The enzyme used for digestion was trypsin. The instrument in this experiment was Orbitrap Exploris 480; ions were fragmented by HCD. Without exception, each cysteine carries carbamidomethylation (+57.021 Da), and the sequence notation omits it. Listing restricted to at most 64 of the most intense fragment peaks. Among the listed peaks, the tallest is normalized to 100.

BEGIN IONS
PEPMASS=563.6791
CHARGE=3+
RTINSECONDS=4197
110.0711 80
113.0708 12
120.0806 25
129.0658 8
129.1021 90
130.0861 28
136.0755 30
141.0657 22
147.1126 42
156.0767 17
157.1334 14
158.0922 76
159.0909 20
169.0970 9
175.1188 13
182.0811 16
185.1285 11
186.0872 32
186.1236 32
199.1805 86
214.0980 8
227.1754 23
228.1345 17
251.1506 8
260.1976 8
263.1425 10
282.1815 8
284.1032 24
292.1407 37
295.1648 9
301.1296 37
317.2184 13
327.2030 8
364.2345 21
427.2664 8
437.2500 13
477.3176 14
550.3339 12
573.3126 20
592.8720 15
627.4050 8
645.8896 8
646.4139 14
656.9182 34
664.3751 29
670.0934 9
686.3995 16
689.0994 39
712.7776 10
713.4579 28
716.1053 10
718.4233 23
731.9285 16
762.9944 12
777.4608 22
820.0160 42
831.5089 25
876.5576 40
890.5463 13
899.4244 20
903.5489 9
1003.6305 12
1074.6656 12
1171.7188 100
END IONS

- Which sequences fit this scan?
  LLPGHPALIINLVYR (very high)

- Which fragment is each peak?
  y10: 1171.7188
a2: 199.1805
imm. H: 110.0711
y1-NH3: 158.0922
internal PGH: 292.1407
imm. Y: 136.0755
y5: 664.3751
b2: 227.1754
y6: 777.4608
internal PGHPAL: 573.3126
y13++: 731.9285
b7: 686.3995
y1: 175.1188
y3: 437.2500
y7: 890.5463
y8: 1003.6305
y9: 1074.6656
y4: 550.3339
internal NLV: 327.2030
internal PAL: 282.1815

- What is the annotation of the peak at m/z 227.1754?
  m/z 227.1754, ion b2, the first 2 residues (LL), charge 1+.

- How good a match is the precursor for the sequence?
  We calculate m/z 563.6785, so the error is +1.0 ppm.

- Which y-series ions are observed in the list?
  y1, y3, y4, y5, y6, y7, y8, y9, y10 and y13.